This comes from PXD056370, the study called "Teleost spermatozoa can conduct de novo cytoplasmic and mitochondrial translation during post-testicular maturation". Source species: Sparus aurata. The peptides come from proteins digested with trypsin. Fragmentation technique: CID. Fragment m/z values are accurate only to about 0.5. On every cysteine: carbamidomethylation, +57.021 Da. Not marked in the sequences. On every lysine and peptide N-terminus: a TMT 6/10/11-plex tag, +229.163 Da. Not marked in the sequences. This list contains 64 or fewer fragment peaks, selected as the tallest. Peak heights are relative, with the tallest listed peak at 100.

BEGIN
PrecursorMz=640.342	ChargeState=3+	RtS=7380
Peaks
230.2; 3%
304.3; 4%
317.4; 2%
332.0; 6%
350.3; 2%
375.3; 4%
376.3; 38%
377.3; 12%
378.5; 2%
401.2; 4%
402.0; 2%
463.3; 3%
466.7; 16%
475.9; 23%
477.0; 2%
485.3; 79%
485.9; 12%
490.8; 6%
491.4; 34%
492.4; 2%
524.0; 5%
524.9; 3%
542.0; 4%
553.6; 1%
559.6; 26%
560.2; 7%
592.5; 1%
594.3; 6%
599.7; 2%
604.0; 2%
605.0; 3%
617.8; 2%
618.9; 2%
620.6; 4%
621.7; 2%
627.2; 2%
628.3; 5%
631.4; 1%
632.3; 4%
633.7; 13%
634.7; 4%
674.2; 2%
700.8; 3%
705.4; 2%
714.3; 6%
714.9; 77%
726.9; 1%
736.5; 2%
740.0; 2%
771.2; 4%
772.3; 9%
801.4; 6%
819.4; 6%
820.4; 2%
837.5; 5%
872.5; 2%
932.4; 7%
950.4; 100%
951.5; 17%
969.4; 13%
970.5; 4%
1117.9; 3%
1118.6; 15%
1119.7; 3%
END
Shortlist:
* VEDYTLPAYFDK, very strong, 99%
Chemical formula: C85[13C]8H137N15[15N]2O26
Explained intensity: 79%
Backbone bonds with an ion: 6 of 11
Measured neutral mass: 1918.004 Da
Stretches of unproven order: V1-T5, Y9-F10
Ion assignments: 376.3 (y1) | 377.3 (y1 iso1) | 401.2 (y4²⁺) | 466.7 (b6-H2O²⁺) | 475.9 (b6²⁺) | 485.3 (y6²⁺) | 491.4 (y2) | 492.4 (y2 iso1) | 542.0 (y7²⁺) | 559.6 (b8²⁺) | 632.3 (b9-H2O²⁺) | 714.9 (b10²⁺) | 772.3 (b11²⁺) | 801.4 (y4) | 819.4 (b5-H2O) | 820.4 (b5-H2O iso1) | 837.5 (b5) | 872.5 (y5) | 932.4 (b6-H2O) | 950.4 (b6) | 951.5 (b6 iso1) | 969.4 (y6) | 970.5 (y6 iso1) | 1118.6 (b8) | 1119.7 (b8 iso1)